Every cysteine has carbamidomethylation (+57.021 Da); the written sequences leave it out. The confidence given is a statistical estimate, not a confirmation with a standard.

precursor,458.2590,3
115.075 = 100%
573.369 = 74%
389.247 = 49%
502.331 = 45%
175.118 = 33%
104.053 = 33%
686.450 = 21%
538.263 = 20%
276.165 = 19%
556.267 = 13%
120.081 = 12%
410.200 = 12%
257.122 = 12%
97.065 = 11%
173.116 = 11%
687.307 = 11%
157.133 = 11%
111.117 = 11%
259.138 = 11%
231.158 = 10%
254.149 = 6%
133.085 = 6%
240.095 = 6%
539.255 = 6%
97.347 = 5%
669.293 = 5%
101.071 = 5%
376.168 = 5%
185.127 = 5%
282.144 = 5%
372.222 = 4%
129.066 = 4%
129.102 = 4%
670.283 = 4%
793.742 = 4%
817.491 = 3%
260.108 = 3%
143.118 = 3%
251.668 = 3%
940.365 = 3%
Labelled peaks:
175.118 y1
276.165 y2
389.247 y3
502.331 y4
251.668 y4²⁺
573.369 y5
686.450 y6
817.491 y7
556.267 b5
687.307 b6
259.138 y2-NH3
372.222 y3-NH3
282.144 b3-H2O
410.200 b4-H2O
538.263 b5-H2O
669.293 b6-H2O
670.283 b6-NH3
157.133 int(LA-CO)
185.127 int(LA)
257.122 int(QQ)
101.071 imm Q
104.053 imm M
Best match: EGIQQMLAILTR
Assignment confidence: 99%
Mods: none | Elemental formula: C59H105N17O18S | Mass error: +0.5 ppm | Explained intensity: 65%

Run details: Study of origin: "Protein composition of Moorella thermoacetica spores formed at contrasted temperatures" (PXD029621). Sampled organism(s): Moorella thermoacetica ATCC 39073. The study asks how sporulation temperature affects the structure and protein composition of Moorella thermoacetica spores. Spores were produced at the optimal (55 °C) or low-limit (45 °C) temperature, and total spore protein extracts were compared by label-free shotgun proteomics on three biological replicates per temperature. Experimental condition: strain: ATCC 39073; material: spores; treatment: sporulation at 55 °C; medium: meat liver agar; extract: total spore protein extract. The sample was digested using trypsin. MS/MS on Exactive Plus, fragmentation by HCD.